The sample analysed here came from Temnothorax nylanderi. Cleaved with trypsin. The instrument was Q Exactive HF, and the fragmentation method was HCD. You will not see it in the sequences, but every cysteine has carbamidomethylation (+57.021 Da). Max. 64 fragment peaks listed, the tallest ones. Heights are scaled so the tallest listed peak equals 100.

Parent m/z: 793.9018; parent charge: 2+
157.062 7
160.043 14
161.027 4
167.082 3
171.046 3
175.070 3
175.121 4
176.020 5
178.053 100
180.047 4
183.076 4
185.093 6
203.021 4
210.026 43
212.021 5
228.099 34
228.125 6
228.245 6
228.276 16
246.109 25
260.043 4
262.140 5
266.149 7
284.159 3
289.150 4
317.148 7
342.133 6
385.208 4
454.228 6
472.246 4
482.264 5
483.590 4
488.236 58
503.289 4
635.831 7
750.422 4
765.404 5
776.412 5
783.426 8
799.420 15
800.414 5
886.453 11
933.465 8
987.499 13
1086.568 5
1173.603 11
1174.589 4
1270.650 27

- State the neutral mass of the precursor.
  It comes to 1585.789 Da, via (m/z − 1.00728) × 2.

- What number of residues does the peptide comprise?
  16 residues in total.

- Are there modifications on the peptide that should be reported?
  No, there is none to report.

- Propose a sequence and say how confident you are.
  1) SSAAPSVTSPTIPEDK (0.99)

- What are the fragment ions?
  157.06 (b2-H2O), 167.08 (internal-PS-H2O), 175.07 (b2), 185.09 (internal-PS), 228.10 (b3-H2O), 246.11 (b3), 262.14 (y2), 266.15 (internal-PSV-H2O), 284.16 (internal-PSV), 289.15 (a4), 317.15 (b4), 385.21 (internal-PSVT), 488.24 (y4), 635.83 (y12++), 799.42 (y7), 886.45 (y8), 987.50 (y9), 1086.57 (y10), 1173.60 (y11), 1270.65 (y12)